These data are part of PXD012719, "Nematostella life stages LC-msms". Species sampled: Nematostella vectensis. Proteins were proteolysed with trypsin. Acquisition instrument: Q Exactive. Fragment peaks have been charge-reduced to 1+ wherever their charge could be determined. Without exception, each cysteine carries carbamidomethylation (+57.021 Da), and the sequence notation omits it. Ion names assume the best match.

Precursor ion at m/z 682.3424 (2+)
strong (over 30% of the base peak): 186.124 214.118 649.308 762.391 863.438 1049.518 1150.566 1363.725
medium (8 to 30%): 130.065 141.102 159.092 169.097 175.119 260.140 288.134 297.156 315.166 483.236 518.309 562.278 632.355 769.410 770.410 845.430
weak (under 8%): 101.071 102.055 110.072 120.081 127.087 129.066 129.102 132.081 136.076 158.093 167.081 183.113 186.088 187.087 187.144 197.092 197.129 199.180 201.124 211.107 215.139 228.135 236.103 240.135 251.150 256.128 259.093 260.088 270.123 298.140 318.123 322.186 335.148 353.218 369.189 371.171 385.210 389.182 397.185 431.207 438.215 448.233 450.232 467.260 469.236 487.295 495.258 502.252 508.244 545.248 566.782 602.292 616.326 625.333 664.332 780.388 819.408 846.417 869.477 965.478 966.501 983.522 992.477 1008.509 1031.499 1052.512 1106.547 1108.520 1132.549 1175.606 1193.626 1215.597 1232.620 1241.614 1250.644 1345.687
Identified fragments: 175.119 -> y1 +R, 335.148 -> y2 +C, 448.233 -> y3 +L, 562.278 -> y4 +N, 649.308 -> y5 +S, 762.391 -> y6 +L, 863.438 -> y7 +T, 1049.518 -> y8 +W, 1150.566 -> y9 +T, 214.118 -> b2 +NV, 315.166 -> b3 +T, 602.292 -> b5 +WT, 158.093 -> y1-NH3, 318.123 -> y2-NH3, 431.207 -> y3-NH3, 545.248 -> y4-NH3, 845.430 -> y7-H2O, 846.417 -> y7-NH3, 1031.499 -> y8-H2O, 1132.549 -> y9-H2O, 566.782 -> y9-H2O^2, 197.092 -> b2-NH3, 297.156 -> b3-H2O, 298.140 -> b3-NH3, 483.236 -> b4-H2O, 186.124 -> a2, 183.113 -> int. VT-H2O, 187.144 -> int. TL-CO, 197.129 -> int. TL-H2O, 201.124 -> int. VT, 215.139 -> int. TL, 228.135 -> int. NL, 260.140 -> int. TW-CO, 270.123 -> int. TW-H2O, 288.134 -> int. TW, 371.171 -> int. TWT-H2O, 389.182 -> int. TWT, 159.092 -> Imm-W
Proposed peptides:
* NVTWTLSNLCR 0.99
Modifications: only the fixed ones; Formula: C58H94N18O18S; Mass error: -0.9 ppm; Explained intensity: 72%; Cleavages seen: 9 of 10; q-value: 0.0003; Protein match: Importin subunit alpha (NEMVEDRAFT_v1g195115, A7T055); Location: 218-228